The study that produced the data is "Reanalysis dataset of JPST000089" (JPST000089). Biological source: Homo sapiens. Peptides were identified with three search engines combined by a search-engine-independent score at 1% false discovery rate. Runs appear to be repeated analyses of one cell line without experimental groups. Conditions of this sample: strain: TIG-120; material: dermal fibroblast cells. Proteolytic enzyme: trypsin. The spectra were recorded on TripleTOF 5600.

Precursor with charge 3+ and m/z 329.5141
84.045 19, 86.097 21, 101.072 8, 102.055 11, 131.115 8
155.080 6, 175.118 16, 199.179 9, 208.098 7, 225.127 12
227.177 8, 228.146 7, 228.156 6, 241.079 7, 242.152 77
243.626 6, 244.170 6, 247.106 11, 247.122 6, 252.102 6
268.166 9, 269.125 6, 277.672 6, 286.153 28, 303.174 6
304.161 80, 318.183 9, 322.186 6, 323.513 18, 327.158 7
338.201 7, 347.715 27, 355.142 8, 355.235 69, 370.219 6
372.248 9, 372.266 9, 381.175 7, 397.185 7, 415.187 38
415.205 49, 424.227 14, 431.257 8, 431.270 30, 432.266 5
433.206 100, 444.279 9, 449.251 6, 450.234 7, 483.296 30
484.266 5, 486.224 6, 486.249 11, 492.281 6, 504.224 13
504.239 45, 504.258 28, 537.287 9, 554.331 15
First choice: LQLQAEER, 99%
PTMs: none; Chemical formula: C41H71N13O15; Monoisotopic mass: 985.5193 Da; Mass error: +1.2 ppm; Matched intensity: 60%; Bonds covered: 6 of 7; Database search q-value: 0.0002; Order not shown by the fragments: L1-Q2
Labelled peaks:
84.045,imm(E-H2O)
86.097,imm(L/I)
101.072,imm(Q)
102.055,imm(E)
175.118,y1+
208.098,y3-H2O++
225.127,b2-NH3+
242.152,b2+
286.153,y2-H2O+
304.161,y2+
323.513,prec-H2O+++
338.201,b3-NH3+
355.235,b3+
415.187,y3-H2O+
433.206,y3+
483.296,b4+
486.224,y4-H2O+
504.239,y4+
554.331,b5+